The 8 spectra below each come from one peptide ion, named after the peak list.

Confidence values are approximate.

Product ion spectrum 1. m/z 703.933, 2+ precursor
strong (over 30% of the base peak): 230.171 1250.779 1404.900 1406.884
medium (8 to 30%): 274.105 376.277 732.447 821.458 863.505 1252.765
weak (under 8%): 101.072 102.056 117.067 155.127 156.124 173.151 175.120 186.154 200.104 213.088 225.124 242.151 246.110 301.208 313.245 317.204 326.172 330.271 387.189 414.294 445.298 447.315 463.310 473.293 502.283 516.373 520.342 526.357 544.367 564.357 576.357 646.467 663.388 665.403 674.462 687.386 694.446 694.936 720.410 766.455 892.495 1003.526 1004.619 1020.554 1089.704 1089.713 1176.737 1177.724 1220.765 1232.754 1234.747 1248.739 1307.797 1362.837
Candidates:
* VSK[TMT6plex]PTTTSK[TMT6plex] [0.90]
Modifications: a TMT 6/10/11-plex tag on K3 and a TMT 6/10/11-plex tag on K9; Chemical formula: C56[13C]8H113N13[15N]2O19; Calculated mass: 1405.8546 Da; Share of listed intensity explained: 22%; Cleavages seen: 8 of 8; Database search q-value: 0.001; From protein: Chaperonin GroEL (groEL, Q0KDR7); Protein's organism: Cupriavidus necator; Residues the ladder does not order: none
Annotated peaks:
  230.17 intact tag
  863.51 y6
  376.28 y1
  544.37 b3
  1307.80 y8
  1220.77 y7
  463.31 y2
  564.36 y3
  516.37 a3
  694.94 precursor-H2O^2+
  665.40 y4
  526.36 b3-H2O
  445.30 y2-H2O
  766.46 y5

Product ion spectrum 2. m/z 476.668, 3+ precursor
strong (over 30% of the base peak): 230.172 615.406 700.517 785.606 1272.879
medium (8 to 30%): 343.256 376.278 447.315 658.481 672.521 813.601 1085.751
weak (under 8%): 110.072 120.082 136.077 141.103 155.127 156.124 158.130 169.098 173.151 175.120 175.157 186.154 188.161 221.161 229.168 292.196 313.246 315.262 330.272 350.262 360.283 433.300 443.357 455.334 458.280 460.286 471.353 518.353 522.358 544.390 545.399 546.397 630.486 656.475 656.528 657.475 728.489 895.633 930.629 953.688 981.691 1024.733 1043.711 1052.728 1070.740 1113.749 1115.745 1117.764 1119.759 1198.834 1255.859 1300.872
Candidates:
* [TMT6plex]-IK[TMT6plex]IPAAK[TMT6plex] [0.99]
Modifications: a TMT 6/10/11-plex tag on the N-terminus, a TMT 6/10/11-plex tag on K2 and a TMT 6/10/11-plex tag on K7; Chemical formula: C59[13C]12H125N12[15N]3O14; Calculated mass: 1426.9844 Da; Share of listed intensity explained: 57%; Cleavages seen: 6 of 6; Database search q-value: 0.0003; From protein: DNA-binding protein HU family (hupB3, Q0K1U9); Protein's organism: Cupriavidus necator; Residues the ladder does not order: none
Annotated peaks:
  615.41 y4
  230.17 intact tag
  700.52 b2
  785.61 a3
  813.60 b3
  672.52 a2
  1085.75 y6
  376.28 y1
  343.26 b1
  447.32 y2
  518.35 y3
  981.69 b5
  315.26 a1
  728.49 y5
  1052.73 b6
  471.35 internal K[TMT6plex]I
  141.10 internal PA-CO
  169.10 internal PA
  443.36 internal K[TMT6plex]I-CO
  1024.73 a6

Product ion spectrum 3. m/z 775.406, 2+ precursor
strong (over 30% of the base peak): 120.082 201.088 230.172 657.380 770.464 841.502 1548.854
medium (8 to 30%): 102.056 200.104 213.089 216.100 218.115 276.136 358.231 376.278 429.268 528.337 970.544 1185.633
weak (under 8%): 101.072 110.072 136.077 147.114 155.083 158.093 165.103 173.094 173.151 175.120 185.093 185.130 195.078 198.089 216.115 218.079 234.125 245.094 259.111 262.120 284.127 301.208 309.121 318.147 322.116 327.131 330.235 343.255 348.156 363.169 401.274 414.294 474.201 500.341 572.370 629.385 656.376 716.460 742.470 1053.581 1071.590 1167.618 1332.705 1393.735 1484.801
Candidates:
* [TMT6plex]-QAVEIAETNFQA [0.99]
Modifications: a TMT 6/10/11-plex tag on the N-terminus; Chemical formula: C65[13C]4H109N16[15N]O23; Calculated mass: 1548.7987 Da; Share of listed intensity explained: 76%; Cleavages seen: 10 of 11; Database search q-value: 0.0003; From protein: Phasin (phaP1, Q0KBV4); Protein's organism: Cupriavidus necator; Residues the ladder does not order: Q11-A12
Annotated peaks:
  657.38 b4
  770.46 b5
  120.08 immonium F
  841.50 b6
  230.17 intact tag
  201.09 y2-NH3
  528.34 b3
  200.10 y2-H2O
  970.54 b7
  429.27 b2
  358.23 b1
  276.14 internal FQ
  216.10 internal TN
  102.06 immonium E
  218.12 y2
  1185.63 b9
  234.13 internal NF-CO
  742.47 a5
  262.12 internal NF
  101.07 immonium Q
  629.39 a4
  1071.59 b8
  1053.58 b8-H2O
  363.17 internal TNF
  1332.71 b10
  330.24 a1
  185.13 internal IA
  348.16 y3-NH3
  500.34 a3
  1167.62 b9-H2O
  198.09 internal TN-H2O
  401.27 a2

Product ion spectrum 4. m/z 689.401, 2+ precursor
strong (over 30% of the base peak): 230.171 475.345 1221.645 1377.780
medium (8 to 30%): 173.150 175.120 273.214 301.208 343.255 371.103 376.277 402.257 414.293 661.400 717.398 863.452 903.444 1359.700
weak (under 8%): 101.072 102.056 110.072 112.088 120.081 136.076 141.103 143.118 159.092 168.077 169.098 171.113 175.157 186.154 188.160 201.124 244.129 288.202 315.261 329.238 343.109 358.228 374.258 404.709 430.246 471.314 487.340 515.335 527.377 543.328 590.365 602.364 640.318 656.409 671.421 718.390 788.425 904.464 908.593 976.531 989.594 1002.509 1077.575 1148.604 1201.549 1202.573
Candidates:
* [TMT6plex]-ATLSDADVK[TMT6plex] [0.99]
Modifications: a TMT 6/10/11-plex tag on the N-terminus and a TMT 6/10/11-plex tag on K9; Chemical formula: C54[13C]8H106N12[15N]2O20; Calculated mass: 1376.7917 Da; Share of listed intensity explained: 44%; Cleavages seen: 8 of 8; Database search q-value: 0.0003; Residues the ladder does not order: none
Annotated peaks:
  1377.78 precursor
  475.35 y2
  376.28 y1
  903.44 b7
  301.21 b1
  717.40 b5
  402.26 b2
  661.40 y4
  273.21 a1
  863.45 y6
  515.34 b3
  1077.58 y8
  602.36 b4
  1002.51 b8
  590.37 y3
  487.34 a3
  976.53 y7
  374.26 a2
  788.43 b6

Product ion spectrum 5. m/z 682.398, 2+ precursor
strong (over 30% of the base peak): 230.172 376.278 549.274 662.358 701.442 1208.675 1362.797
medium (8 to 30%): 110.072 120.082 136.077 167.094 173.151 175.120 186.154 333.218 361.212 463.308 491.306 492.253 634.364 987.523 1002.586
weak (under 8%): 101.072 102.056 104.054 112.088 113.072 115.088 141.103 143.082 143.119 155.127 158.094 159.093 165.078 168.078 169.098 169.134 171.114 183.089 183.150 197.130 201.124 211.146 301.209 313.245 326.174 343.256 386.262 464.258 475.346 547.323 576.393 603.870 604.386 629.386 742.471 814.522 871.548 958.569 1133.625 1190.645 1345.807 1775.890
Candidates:
* [TMT6plex]-MMGLPIDK[TMT6plex] picked at isotope +1 [0.99]
Modifications: a TMT 6/10/11-plex tag on the N-terminus and a TMT 6/10/11-plex tag on K8; Chemical formula: C55[13C]8H109N11[15N]2O15S2; Calculated mass: 1361.7817 Da; Share of listed intensity explained: 62%; Cleavages seen: 7 of 7; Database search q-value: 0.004; From protein: Threonine synthase (thrC, Q0K9F9); Protein's organism: Cupriavidus necator; Residues the ladder does not order: none
Annotated peaks:
  230.17 intact tag
  1362.80 precursor
  376.28 y1
  701.44 y4
  662.36 b4
  549.27 b3
  634.36 a4
  361.21 b1
  333.22 a1
  492.25 b2
  987.52 b7
  1002.59 y7
  491.31 y2
  871.55 y6
  604.39 y3
  104.05 immonium M
  326.17 internal PID
  464.26 a2
  814.52 y5

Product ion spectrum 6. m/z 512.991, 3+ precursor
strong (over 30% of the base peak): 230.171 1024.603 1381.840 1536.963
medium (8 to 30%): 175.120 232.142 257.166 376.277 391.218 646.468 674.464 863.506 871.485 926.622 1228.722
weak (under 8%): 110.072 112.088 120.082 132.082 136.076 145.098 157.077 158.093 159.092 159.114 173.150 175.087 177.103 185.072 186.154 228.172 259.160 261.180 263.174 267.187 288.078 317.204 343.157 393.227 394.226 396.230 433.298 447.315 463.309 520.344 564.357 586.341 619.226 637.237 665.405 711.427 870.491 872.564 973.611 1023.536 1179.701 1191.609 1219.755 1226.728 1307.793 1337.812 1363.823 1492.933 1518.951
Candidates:
* [TMT6plex]-SK[TMT6plex]PTTTSK[TMT6plex] [0.90]
Modifications: a TMT 6/10/11-plex tag on the N-terminus, a TMT 6/10/11-plex tag on K2 and a TMT 6/10/11-plex tag on K8; Chemical formula: C59[13C]12H124N13[15N]3O20; Calculated mass: 1535.9491 Da; Share of listed intensity explained: 35%; Cleavages seen: 6 of 7; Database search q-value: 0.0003; From protein: Chaperonin GroEL (groEL, Q0KDR7); Protein's organism: Cupriavidus necator; Residues the ladder does not order: P3-T4
Annotated peaks:
  1536.96 precursor
  230.17 intact tag
  376.28 y1
  646.47 a2
  863.51 y6
  674.46 b2
  665.41 y4
  564.36 y3
  463.31 y2
  973.61 b5
  317.20 b1
  872.56 b4

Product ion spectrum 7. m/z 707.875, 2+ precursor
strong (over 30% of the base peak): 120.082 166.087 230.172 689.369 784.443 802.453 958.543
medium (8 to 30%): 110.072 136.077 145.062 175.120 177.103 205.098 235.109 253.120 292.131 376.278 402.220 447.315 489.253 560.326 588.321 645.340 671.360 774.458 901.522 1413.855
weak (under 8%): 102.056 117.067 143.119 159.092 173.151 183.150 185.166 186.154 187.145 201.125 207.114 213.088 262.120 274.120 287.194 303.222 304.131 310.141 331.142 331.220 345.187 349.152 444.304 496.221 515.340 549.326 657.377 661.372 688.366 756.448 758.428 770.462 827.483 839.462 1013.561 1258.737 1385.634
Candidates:
* [TMT6plex]-GDSVTLVGFGSF [0.99]
Modifications: a TMT 6/10/11-plex tag on the N-terminus; Chemical formula: C62[13C]4H100N13[15N]O20; Calculated mass: 1413.7343 Da; Share of listed intensity explained: 76%; Cleavages seen: 11 of 11; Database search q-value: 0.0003; From protein: DNA-binding protein HU family (hupB3, Q0K1U9); Protein's organism: Cupriavidus necator; Residues the ladder does not order: none
Annotated peaks:
  120.08 immonium F
  689.37 b5
  802.45 b6
  166.09 y1
  958.54 b8
  230.17 intact tag
  784.44 b6-H2O
  588.32 b4
  901.52 b7
  205.10 internal GF
  177.10 internal GF-CO
  253.12 y2
  292.13 y3-H2O
  489.25 b3
  402.22 b2
  671.36 b5-H2O
  774.46 a6
  560.33 a4
  145.06 internal GS
  235.11 y2-H2O
  262.12 internal GFG
  661.37 a5
  496.22 y5-H2O
  349.15 internal GFGS
  310.14 y3
  117.07 internal GS-CO
  287.19 b1
  201.13 internal VT

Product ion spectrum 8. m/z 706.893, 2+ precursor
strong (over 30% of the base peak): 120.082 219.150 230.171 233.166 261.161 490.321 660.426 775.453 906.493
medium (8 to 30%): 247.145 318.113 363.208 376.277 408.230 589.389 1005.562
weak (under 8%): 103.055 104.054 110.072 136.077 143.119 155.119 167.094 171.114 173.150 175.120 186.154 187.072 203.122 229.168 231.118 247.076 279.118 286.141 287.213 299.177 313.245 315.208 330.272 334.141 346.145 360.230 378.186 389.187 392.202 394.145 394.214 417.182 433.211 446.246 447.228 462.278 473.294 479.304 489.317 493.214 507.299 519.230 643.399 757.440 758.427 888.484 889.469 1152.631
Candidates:
* FLFVMDAVNK[TMT6plex] [0.99]
Modifications: a TMT 6/10/11-plex tag on K10; Chemical formula: C64[13C]4H106N13[15N]O16S; Calculated mass: 1411.7736 Da; Share of listed intensity explained: 92%; Cleavages seen: 8 of 9; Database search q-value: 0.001; Residues the ladder does not order: F1-L2
Annotated peaks:
  120.08 immonium F
  261.16 b2
  233.17 a2
  490.32 y2
  230.17 intact tag
  906.49 y6
  660.43 y4
  775.45 y5
  219.15 internal FV-CO
  589.39 y3
  376.28 y1
  408.23 b3
  247.15 internal FV
  1005.56 y7
  318.11 internal MDA
  473.29 y2-NH3
  247.08 internal MD
  1152.63 y8
  346.15 internal VMD
  104.05 immonium M
  360.23 internal LFV
  203.12 internal VM-CO
  231.12 internal VM
  479.30 a4
  378.19 internal FVM
  417.18 internal VMDA
  889.47 y6-NH3
  286.14 internal DAV
  493.21 internal FVMD
  187.07 internal DA
  507.30 b4
  758.43 y5-NH3
  643.40 y4-NH3
  143.12 internal AV-CO
  171.11 internal AV
  888.48 y6-H2O
  757.44 y5-H2O

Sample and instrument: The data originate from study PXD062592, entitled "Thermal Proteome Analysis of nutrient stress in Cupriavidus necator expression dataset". Origin (species): Cupriavidus necator H16. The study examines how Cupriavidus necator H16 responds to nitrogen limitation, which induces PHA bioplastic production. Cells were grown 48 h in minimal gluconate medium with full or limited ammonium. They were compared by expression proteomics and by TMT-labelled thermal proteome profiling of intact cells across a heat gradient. Proteins were proteolysed with trypsin. Data acquired on Q Exactive. The peak lists were processed by MaxQuant, which moves fragments of known charge to their 1+ m/z.